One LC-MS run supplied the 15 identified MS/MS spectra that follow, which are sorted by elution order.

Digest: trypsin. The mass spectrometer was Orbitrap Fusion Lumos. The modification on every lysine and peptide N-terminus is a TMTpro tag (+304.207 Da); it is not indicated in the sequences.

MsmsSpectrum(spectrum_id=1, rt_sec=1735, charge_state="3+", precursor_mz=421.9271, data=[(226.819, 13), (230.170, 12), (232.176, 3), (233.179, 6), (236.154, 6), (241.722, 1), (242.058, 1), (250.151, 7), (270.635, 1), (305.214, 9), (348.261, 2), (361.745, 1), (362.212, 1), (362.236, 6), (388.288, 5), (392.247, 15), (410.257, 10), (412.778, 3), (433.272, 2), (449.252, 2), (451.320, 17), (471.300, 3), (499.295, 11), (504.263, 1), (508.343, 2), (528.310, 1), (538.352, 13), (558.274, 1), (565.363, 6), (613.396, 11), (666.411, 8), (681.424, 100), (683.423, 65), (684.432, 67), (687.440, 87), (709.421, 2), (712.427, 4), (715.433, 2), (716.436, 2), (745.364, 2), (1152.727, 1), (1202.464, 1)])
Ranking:
* GHVTGGK, 0.90
Theoretical neutral mass: 1262.7592 Da | Precursor neutral mass: 1262.759 Da
Annotation:
- y1, 451.320
- b2, 499.295
- whole tag, 305.214
- y4, 666.411
- b2 2+, 250.151
- y3, 565.363
- b1, 362.236
- a2, 471.300
- y2, 508.343

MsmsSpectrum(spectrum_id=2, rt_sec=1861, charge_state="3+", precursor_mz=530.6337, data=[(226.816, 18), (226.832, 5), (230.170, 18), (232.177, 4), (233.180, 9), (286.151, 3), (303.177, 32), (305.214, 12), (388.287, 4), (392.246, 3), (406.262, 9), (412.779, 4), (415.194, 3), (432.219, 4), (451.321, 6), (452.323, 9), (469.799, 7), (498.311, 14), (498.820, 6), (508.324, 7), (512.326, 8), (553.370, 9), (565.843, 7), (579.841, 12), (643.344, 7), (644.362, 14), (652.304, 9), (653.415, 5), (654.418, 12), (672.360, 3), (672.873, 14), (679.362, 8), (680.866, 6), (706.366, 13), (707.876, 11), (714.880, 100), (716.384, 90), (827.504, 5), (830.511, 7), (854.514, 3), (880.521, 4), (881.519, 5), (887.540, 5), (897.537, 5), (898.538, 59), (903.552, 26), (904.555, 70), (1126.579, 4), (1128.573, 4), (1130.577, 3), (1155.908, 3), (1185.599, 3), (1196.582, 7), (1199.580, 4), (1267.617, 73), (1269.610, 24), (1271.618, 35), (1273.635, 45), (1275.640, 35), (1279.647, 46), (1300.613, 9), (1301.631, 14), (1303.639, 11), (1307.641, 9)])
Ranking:
* SKNGYEGAR, 0.90
Theoretical neutral mass: 1588.8818 Da | Precursor neutral mass: 1588.879 Da
Annotation:
- y3, 303.177
- b7 2+, 672.873
- b6 2+, 644.362
- b4 2+, 498.311
- whole tag, 305.214
- b5 2+, 579.841
- y6, 652.304
- b3 2+, 469.799
- b2 2+, 412.779
- y4, 432.219
- y3-NH3, 286.151
- b1, 392.246
- y4-NH3, 415.194

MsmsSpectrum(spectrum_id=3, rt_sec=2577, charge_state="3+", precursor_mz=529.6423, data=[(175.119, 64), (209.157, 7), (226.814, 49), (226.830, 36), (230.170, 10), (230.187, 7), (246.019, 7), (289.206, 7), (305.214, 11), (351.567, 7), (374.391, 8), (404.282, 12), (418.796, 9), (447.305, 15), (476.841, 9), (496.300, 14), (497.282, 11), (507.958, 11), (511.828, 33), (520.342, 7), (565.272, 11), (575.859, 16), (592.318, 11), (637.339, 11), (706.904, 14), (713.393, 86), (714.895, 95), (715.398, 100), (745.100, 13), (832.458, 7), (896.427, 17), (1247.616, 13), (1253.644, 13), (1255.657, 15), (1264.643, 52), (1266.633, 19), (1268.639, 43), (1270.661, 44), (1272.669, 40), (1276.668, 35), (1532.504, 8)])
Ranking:
* VKGEQFDR, 0.99
Theoretical neutral mass: 1585.9073 Da | Precursor neutral mass: 1585.905 Da
Annotation:
- y1, 175.119
- b4 2+, 511.828
- b5 2+, 575.859
- b3 2+, 447.305
- b7 2+, 706.904
- b1, 404.282
- y4, 565.272
- y7 2+, 592.318
- whole tag, 305.214
- b2 2+, 418.796

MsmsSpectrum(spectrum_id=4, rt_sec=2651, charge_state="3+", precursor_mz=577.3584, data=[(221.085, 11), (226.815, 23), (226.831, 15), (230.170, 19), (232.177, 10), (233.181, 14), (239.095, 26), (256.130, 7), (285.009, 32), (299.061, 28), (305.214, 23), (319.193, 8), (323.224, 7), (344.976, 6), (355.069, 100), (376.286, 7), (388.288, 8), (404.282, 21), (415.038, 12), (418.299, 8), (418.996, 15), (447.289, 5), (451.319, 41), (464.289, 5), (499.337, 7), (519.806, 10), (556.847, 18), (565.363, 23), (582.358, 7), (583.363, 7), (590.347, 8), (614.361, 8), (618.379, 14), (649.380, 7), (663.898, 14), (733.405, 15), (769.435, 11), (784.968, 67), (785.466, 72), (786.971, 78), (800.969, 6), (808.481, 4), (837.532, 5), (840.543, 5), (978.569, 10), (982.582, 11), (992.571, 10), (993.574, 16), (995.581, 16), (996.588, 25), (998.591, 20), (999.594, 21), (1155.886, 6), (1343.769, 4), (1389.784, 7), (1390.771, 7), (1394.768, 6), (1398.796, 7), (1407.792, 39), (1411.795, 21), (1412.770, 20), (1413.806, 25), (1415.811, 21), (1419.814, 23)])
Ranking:
* VVDDKNK, 0.99
Theoretical neutral mass: 1729.0556 Da | Precursor neutral mass: 1729.053 Da
Annotation:
- y1, 451.319
- whole tag, 305.214
- y2, 565.363
- b1, 404.282
- y4 2+, 556.847
- b4, 733.405
- b3, 618.379
- y6 2+, 663.898
- y5 2+, 614.361
- b5 2+, 583.363
- a1, 376.286
- y3 2+, 499.337

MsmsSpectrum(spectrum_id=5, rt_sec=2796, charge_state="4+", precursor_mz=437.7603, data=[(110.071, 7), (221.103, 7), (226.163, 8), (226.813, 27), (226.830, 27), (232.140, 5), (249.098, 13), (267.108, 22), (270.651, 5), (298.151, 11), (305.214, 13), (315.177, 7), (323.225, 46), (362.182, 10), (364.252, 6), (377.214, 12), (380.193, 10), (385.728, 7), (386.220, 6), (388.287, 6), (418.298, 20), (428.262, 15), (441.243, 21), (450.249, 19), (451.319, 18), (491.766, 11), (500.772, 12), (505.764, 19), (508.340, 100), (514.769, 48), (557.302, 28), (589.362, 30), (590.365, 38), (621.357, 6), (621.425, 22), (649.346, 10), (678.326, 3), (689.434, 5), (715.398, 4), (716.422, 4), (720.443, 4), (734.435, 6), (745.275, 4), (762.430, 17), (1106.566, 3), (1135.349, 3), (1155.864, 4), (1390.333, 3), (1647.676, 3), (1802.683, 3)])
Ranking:
* EHLSQEVLGK, 0.99
Theoretical neutral mass: 1747.0125 Da | Precursor neutral mass: 1747.012 Da
Annotation:
- y2, 508.340
- b6 2+, 514.769
- y8 2+, 589.362
- y3, 621.425
- b5-H2O 2+, 441.243
- b5 2+, 450.249
- b6-H2O 2+, 505.764
- y1, 451.319
- whole tag, 305.214
- b4-H2O 2+, 377.214
- y1 2+, 226.163
- immonium H, 110.071
- b4 2+, 386.220

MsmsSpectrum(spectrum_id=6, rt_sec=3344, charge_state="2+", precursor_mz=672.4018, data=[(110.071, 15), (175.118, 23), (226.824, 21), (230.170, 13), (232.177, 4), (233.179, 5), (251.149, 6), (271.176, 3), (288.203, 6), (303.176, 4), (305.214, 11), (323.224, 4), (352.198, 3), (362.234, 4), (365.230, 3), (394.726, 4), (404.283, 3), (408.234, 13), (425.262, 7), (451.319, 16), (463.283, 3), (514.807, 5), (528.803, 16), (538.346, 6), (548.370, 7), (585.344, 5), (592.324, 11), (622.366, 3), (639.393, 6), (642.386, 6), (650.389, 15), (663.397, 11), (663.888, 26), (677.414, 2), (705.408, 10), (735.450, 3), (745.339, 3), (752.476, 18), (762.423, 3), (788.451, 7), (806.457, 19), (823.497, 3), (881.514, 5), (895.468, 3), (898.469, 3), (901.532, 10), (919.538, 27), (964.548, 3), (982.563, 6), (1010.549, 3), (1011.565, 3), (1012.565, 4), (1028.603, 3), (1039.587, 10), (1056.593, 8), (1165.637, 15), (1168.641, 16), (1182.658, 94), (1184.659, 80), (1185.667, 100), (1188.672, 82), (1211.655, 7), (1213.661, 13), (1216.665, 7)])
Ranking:
* GTEITLHLR, 0.99
Theoretical neutral mass: 1342.7893 Da | Precursor neutral mass: 1342.789 Da
Annotation:
- b6, 919.538
- precursor-NH3 2+, 663.888
- y1, 175.118
- b5, 806.457
- y6, 752.476
- b7 2+, 528.803
- immonium H, 110.071
- y3-NH3, 408.234
- whole tag, 305.214
- b3, 592.324
- precursor-H2O 2+, 663.397
- b4, 705.408
- b6-H2O, 901.532
- b7, 1056.593
- b5-H2O, 788.451
- y3, 425.262
- y4, 538.346
- y2, 288.203
- y8, 982.563
- y5, 639.393
- y7, 881.514
- b8 2+, 585.344
- b1, 362.234
- a7, 1028.603
- y6-NH3, 735.450
- b2, 463.283
- y2-NH3, 271.176
- y5-NH3, 622.366
- internal TLH, 352.198
- y8-H2O, 964.548
- a4, 677.414

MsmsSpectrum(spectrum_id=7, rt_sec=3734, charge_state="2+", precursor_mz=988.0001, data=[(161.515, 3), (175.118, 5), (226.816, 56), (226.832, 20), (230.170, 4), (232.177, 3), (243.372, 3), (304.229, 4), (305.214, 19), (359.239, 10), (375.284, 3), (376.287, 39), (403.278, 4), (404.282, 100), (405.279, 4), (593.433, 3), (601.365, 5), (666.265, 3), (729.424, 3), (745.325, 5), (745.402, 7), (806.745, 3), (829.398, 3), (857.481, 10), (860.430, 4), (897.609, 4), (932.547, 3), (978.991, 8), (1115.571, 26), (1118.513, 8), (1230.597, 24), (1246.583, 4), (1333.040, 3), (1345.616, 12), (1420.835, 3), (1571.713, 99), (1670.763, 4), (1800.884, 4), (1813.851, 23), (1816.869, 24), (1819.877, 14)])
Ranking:
* VPEDDEEQQLEALR, 0.99
Theoretical neutral mass: 1973.9867 Da | Precursor neutral mass: 1973.986 Da
Annotation:
- b1, 404.282
- y13, 1571.713
- a1, 376.287
- y9, 1115.571
- y10, 1230.597
- whole tag, 305.214
- y11, 1345.616
- y7, 857.481
- y3, 359.239
- precursor-H2O 2+, 978.991
- b7, 1118.513
- b4, 745.402
- y5, 601.365
- y1, 175.118
- b5, 860.430
- b12-NH3, 1670.763
- b13, 1800.884
- b8, 1246.583
- y6, 729.424

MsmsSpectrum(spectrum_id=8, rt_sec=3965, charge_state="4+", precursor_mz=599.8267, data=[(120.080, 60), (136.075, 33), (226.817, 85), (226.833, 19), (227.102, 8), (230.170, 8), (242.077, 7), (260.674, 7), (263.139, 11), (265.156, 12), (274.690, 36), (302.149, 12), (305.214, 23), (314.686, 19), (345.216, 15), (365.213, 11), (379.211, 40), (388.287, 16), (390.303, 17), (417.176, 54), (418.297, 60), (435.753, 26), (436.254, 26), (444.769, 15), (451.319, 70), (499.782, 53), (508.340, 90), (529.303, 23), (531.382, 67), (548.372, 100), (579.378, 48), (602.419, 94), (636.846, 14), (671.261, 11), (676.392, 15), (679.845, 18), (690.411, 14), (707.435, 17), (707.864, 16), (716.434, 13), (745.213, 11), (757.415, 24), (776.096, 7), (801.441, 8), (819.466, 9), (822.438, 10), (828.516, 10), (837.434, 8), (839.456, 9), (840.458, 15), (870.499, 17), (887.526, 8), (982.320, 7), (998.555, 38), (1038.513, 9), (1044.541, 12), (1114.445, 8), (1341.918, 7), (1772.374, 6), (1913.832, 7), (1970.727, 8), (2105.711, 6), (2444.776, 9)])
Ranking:
* SHVELQPGFDFQQAGK, 0.99
Theoretical neutral mass: 2395.2781 Da | Precursor neutral mass: 2395.278 Da
Annotation:
- y2, 508.340
- y1, 451.319
- immonium F, 120.080
- internal PGFD, 417.176
- b6 2+, 499.782
- y3, 579.378
- b4 2+, 379.211
- b6, 998.555
- b5 2+ M+1, 436.254
- b5 2+, 435.753
- b4, 757.415
- b2, 529.303
- whole tag, 305.214
- b3 2+, 314.686
- b5, 870.499
- y4, 707.435
- b10 2+, 707.864
- y4-NH3, 690.411
- internal PGF, 302.149
- b2 2+, 265.156

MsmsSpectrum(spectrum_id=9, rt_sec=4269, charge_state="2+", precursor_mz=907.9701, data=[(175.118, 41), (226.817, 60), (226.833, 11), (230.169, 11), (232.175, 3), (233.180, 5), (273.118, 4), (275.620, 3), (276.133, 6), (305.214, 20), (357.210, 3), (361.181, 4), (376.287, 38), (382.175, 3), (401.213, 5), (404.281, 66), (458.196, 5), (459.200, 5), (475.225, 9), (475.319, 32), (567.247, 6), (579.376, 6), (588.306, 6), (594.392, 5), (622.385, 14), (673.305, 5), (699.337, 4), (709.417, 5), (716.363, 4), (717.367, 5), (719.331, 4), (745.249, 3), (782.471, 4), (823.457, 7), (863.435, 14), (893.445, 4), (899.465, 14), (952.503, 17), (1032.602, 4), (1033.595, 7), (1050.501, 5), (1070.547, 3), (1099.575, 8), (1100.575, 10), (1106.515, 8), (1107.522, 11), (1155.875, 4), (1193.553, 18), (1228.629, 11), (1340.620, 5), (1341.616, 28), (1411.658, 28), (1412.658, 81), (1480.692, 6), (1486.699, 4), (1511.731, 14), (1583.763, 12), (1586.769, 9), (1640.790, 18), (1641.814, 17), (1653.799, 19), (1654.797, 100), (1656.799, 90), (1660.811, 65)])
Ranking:
* VAFSGGEFQLNADR, 0.99
Theoretical neutral mass: 1813.9284 Da | Precursor neutral mass: 1813.926 Da
Annotation:
- b1, 404.281
- y1, 175.118
- a1, 376.287
- b2, 475.319
- y13, 1411.658
- whole tag, 305.214
- y11, 1193.553
- b7, 952.503
- y7, 863.435
- b3, 622.385
- y10 M+1, 1107.522
- b8 M+1, 1100.575
- y4, 475.225
- y10, 1106.515
- b8, 1099.575
- b6, 823.457
- y5, 588.306
- b4, 709.417
- a3, 594.392
- y12, 1340.620
- y4-NH3, 458.196
- y6-NH3, 699.337
- y2-NH3, 273.118
- y6, 716.363
- y3, 361.181

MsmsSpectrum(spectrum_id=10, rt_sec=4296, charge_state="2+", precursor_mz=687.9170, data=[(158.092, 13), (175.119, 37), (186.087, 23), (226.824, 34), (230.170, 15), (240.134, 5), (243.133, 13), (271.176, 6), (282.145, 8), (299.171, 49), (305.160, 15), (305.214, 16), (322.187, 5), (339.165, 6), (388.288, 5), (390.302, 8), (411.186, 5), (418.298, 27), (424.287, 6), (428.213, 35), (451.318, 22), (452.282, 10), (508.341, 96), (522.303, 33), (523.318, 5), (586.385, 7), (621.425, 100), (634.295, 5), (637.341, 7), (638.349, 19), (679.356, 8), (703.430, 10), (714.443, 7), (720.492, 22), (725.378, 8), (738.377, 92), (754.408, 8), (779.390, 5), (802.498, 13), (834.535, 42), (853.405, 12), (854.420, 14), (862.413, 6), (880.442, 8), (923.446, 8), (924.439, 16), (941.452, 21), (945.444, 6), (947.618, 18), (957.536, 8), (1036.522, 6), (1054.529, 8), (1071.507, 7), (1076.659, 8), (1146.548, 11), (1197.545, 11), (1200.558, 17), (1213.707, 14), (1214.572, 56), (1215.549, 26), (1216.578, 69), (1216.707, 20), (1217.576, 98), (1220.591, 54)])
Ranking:
* LGVEVIAVDR, 0.90
Theoretical neutral mass: 1373.8203 Da | Precursor neutral mass: 1373.819 Da
Annotation:
- y1, 175.119
- b1, 418.298
- whole tag, 305.214
- y1-NH3, 158.092
- b5, 802.498
- b4, 703.430
- y9, 957.536
- a1, 390.302
Likely interfering peptide: FADSESLFR [z=2] - y2 322.187, y4 522.303, b2 523.318, b3 638.349, b4 725.378, y6 738.377, y7 853.405, b5 854.420, y8 924.439, b6 941.452, b7 1054.529

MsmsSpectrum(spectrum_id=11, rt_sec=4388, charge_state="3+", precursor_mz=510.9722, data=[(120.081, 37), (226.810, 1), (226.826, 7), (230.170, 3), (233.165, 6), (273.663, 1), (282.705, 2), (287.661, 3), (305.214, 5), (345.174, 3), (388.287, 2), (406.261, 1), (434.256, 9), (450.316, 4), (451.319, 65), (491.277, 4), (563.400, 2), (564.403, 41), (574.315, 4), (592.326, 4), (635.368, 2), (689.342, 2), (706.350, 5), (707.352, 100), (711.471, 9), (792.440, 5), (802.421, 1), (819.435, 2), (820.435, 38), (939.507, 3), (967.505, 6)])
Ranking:
* EGTDLFLK, 0.99
Theoretical neutral mass: 1529.8950 Da | Precursor neutral mass: 1529.895 Da
Annotation:
- b4, 707.352
- y1, 451.319
- y2, 564.403
- b5, 820.435
- immonium F, 120.081
- y3, 711.471
- b1, 434.256
- b6, 967.505
- a5, 792.440
- whole tag, 305.214
- b2, 491.277
- b3, 592.326
- b3-H2O, 574.315
- a6, 939.507
- b4-H2O, 689.342
- y2 2+, 282.705
- a1, 406.261
- b5-H2O, 802.421

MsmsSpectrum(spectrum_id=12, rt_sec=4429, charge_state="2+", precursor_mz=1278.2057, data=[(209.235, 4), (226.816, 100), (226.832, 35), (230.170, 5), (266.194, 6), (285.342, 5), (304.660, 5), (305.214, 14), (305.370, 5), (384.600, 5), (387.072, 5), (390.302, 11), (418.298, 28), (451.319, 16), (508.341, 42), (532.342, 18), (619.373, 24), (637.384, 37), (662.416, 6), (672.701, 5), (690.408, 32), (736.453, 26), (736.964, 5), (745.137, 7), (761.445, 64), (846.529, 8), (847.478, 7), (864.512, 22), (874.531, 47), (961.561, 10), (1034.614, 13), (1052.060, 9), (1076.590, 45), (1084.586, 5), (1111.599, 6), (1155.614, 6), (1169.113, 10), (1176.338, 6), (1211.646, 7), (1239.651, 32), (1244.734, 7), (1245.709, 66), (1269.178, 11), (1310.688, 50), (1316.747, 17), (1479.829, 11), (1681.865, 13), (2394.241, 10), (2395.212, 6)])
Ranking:
* LNSAAISDYAPNGLQVEGK, 0.99
Theoretical neutral mass: 2554.3888 Da | Precursor neutral mass: 2554.397 Da
Annotation:
- y9, 1245.709
- b5, 761.445
- b10, 1310.688
- b6, 874.531
- b8, 1076.590
- y2, 508.341
- y3, 637.384
- b4, 690.408
- b9, 1239.651
- b1, 418.298
- y4, 736.453
- b3, 619.373
- y5, 864.512
- b2, 532.342
- y10, 1316.747
- y1, 451.319
- whole tag, 305.214
- y13, 1681.865
- y7, 1034.614
- a1, 390.302
- b7, 961.561
- y5-NH3, 847.478
- a4, 662.416

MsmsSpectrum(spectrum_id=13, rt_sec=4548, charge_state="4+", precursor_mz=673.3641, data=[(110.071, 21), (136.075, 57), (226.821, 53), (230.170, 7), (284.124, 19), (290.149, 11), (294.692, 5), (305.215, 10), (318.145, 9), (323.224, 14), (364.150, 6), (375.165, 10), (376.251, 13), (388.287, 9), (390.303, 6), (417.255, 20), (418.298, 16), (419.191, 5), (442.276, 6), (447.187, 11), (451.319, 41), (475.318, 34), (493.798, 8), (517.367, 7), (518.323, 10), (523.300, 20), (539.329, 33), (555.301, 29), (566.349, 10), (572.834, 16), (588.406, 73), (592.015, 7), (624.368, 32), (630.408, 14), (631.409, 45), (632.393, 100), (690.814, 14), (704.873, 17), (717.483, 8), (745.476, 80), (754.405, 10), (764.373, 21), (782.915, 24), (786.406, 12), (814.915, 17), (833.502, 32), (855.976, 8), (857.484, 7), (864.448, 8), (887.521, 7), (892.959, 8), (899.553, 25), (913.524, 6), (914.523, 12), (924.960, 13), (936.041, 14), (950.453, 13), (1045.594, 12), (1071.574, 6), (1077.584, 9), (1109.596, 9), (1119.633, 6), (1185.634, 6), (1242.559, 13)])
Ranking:
* LVDLPGYGYAEVPEEM[Oxidation]KR, 0.99
Theoretical neutral mass: 2689.4282 Da | Precursor neutral mass: 2689.427 Da
Annotation:
- b3, 632.393
- b4, 745.476
- immonium Y, 136.075
- y6 2+, 555.301
- b6, 899.553
- y11-CH4SO 2+, 782.915
- y6-CH4SO 2+, 523.300
- y11 2+, 814.915
- y9 2+, 704.873
- b1, 418.298
- y13 2+, 924.960
- y6-CH4SO, 1045.594
- y10 2+, 786.406
- whole tag, 305.215
- y10-CH4SO 2+, 754.405
- internal PGYG, 375.165
- y6, 1109.596
- internal PGY, 318.145
- a4, 717.483
- y13-CH4SO 2+, 892.959
- b2, 517.367
- internal YAE, 364.150
- a1, 390.303
- b8, 1119.633

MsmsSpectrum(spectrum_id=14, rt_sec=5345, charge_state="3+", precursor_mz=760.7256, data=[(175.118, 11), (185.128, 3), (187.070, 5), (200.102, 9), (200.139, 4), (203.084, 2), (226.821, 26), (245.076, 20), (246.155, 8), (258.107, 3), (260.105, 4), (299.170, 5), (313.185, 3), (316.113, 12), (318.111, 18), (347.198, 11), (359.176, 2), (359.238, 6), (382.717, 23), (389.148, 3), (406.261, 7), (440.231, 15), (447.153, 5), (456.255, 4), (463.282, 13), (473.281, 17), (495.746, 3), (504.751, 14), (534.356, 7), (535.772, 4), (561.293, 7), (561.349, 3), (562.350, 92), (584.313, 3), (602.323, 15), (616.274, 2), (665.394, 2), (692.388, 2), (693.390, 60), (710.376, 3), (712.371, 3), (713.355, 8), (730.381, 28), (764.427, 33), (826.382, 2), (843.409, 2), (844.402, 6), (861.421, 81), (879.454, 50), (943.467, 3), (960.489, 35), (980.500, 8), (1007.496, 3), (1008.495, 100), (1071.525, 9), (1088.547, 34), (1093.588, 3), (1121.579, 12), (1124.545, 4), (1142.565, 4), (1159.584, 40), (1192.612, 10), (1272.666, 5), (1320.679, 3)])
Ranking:
* TGVMADEIAQVMQENLAR, 0.99
Theoretical neutral mass: 2279.1574 Da | Precursor neutral mass: 2279.155 Da
Annotation:
- b7, 1008.495
- b3, 562.350
- y7, 861.421
- b4, 693.390
- b6, 879.454
- y10, 1159.584
- y8, 960.489
- y9, 1088.547
- b5, 764.427
- y6, 730.381
- internal DE, 245.076
- internal MAD, 318.111
- y4, 473.281
- y5, 602.323
- b2, 463.282
- b8, 1121.579
- internal ADE, 316.113
- y1, 175.118
- b9, 1192.612
- y9-NH3, 1071.525
- internal AQ, 200.102
- y2, 246.155
- a7, 980.500
- y6-NH3, 713.355
- b1, 406.261
- a3, 534.356
- y7-NH3, 844.402
- y3, 359.238
- internal AD, 187.070
- internal MADE, 447.153
- y11, 1272.666
- internal AQV, 299.170
- internal MQ, 260.105
- y10-NH3, 1142.565
- y4-NH3, 456.255
- y9-H2O 2+, 535.772
- y5-H2O, 584.313
- a8, 1093.588
- internal MQE, 389.148
- internal QE, 258.107
- y6-H2O, 712.371
- internal IA, 185.128
- b10, 1320.679
- y8-NH3, 943.467
- internal IAQ, 313.185
- internal QVM, 359.176
- a4, 665.394
- y7-H2O, 843.409
- internal MA, 203.084

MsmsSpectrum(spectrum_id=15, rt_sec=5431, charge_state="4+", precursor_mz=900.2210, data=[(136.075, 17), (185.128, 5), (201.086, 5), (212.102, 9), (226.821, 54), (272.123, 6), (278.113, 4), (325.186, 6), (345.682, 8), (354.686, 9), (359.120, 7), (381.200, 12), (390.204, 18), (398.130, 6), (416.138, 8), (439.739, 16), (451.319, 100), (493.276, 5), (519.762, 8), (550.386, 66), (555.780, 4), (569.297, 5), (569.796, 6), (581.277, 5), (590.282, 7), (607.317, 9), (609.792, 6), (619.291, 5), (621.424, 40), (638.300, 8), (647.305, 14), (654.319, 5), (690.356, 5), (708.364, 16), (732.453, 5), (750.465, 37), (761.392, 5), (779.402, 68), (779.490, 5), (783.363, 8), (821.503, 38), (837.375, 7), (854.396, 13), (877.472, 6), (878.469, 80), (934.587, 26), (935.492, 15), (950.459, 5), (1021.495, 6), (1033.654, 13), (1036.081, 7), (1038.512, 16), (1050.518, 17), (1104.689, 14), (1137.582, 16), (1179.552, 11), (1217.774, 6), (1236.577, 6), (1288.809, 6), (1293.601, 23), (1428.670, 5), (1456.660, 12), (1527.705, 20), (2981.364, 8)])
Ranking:
* GMNTAVGDEGGYAPNLGSNAEALAVIAEAVK, 0.99
Theoretical neutral mass: 3596.8642 Da | Precursor neutral mass: 3596.855 Da
Annotation:
- y1, 451.319
- b6, 878.469
- b5, 779.402
- y2, 550.386
- y3, 621.424
- y5, 821.503
- y4, 750.465
- y6, 934.587
- b11, 1293.601
- b13, 1527.705
- immonium Y, 136.075
- b8, 1050.518
- b4, 708.364
- b7, 935.492
- y8, 1104.689
- y7, 1033.654
- b12, 1456.660
- b9, 1179.552
- b3, 607.317
- internal PN, 212.102
- internal GDEG, 359.120
- y18 2+, 1036.081
- internal PNL, 325.186
- internal VGD, 272.123
- y9, 1217.774
- b10, 1236.577
- y10, 1288.809
- b2, 493.276
- y4-H2O, 732.453
- internal AE, 201.086
- a12, 1428.670
- b4-H2O, 690.356
- internal AL, 185.128
- b5-H2O, 761.392
- internal GGY, 278.113